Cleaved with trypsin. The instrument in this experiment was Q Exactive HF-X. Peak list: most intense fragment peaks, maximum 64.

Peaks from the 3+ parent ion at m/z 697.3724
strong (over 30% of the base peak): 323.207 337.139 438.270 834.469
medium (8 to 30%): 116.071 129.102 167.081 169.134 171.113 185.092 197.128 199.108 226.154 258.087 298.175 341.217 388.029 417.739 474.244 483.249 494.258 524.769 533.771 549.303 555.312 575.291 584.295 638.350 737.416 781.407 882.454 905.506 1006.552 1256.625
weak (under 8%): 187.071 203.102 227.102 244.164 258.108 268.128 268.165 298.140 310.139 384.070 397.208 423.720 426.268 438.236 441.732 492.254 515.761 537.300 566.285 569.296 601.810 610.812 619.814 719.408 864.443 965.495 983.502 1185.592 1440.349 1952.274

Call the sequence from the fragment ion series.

From precursor m/z 697.3724 and charge 3+, the neutral mass comes to 2089.095 Da.

Here is the y series, read from the C-terminus and starting from water plus a proton (19.018):
y1 116.071: +97.053 = P
y2 244.164: +128.093 = K
y3 341.217: +97.053 = P
y4 438.270: +97.053 = P
y6 638.350: +200.080 = a gap consistent with A + E, or C + P
y7 737.416: +99.066 = V
y8 834.469: +97.053 = P
y9 905.506: +71.037 = A
y10 1006.552: +101.046 = T
Beyond the last y ion, up to the whole peptide (MH+): 1083.55 = a gap, not read here

Starting from a proton (1.007), the b series reads from the N-terminus:
b2 199.108: +198.101 = a gap consistent with P + T
b3 298.175: +99.067 = V
b4 426.268: +128.093 = K
b5 555.312: +129.044 = E
b7 781.407: +226.095 = a gap consistent with E + P
b8 882.454: +101.047 = T
b9 983.502: +101.048 = T
b11 1185.592: +202.090 = a gap consistent with A + M, or C + V, or T + T
b12 1256.625: +71.033 = A

Given the precursor mass, the b ion at 983.502 and the y ion at 1006.552 break bonds that are 101.06 apart: T

So far the sequence reads <198.101>VKE<226.095>TTTTAPV<200.080>PPKP, with masses in place of the unread parts.

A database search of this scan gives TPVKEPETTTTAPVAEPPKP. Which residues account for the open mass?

Gap 198.101 -> TP (198.100)
Gap 226.095 -> PE (226.095)
Gap 200.080 -> AE (200.080)
Its calculated mass is 2089.094 Da, and the precursor gives 2089.095.

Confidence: 99%
Annotated peaks: 116.071 = y1, 169.134 = int(PV-28), 171.113 = y3(2+), 185.092 = int(TT-18), 197.128 = int(PV), 199.108 = b2, 203.102 = int(TT), 226.154 = y2-18, 227.102 = int(EP), 244.164 = y2, 268.165 = int(APV), 298.140 = int(AEP), 298.175 = b3, 323.207 = y3-18, 341.217 = y3, 397.208 = int(PVAE), 417.739 = y8(2+), 426.268 = b4, 438.270 = y4, 441.732 = b8(2+), 483.249 = b9-18(2+), 492.254 = b9(2+), 494.258 = int(PVAEP), 533.771 = b10-18(2+), 537.300 = b5-18, 549.303 = y5-18, 555.312 = b5, 584.295 = b11-18(2+), 619.814 = b12-18(2+), 638.350 = y6, 719.408 = y7-18, 737.416 = y7, 781.407 = b7, 834.469 = y8, 864.443 = b8-18, 882.454 = b8, 905.506 = y9, 965.495 = b9-18, 983.502 = b9, 1006.552 = y10, 1185.592 = b11, 1256.625 = b12